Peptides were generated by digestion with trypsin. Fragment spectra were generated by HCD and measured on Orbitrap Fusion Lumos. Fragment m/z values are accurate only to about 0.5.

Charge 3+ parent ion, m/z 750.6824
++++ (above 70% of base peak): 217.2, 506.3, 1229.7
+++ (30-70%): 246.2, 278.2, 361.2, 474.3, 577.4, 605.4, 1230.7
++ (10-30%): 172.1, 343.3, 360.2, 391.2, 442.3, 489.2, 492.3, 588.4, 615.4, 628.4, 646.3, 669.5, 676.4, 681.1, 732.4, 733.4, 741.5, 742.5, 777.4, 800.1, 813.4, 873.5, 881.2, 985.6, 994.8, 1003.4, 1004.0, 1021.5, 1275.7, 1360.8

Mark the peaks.
1229.7 -> y11 | 217.2 -> a2 | 246.2 -> y2 | 1230.7 -> y11 isotope | 588.4 -> b15^3 | 676.4 -> y6 | 360.2 -> b3 | 681.1 -> y12^2 | 813.4 -> y7 | 985.6 -> y9 | 1021.5 -> b8 | 800.1 -> y14^2 | 615.4 -> y11^2 | 1360.8 -> y12

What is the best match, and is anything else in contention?
MIDYETHMPFTAHTSNQVK (confidence 0.99)

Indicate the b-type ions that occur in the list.
b3, b8 and b15.

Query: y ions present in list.
y2, y6, y7, y9, y11, y12 and y14.

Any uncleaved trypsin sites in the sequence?
Missed cleavages: none.

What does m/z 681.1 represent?
The peak at m/z 681.1 is y12^2: the last 12 residues (MPFTAHTSNQVK), charge 2+.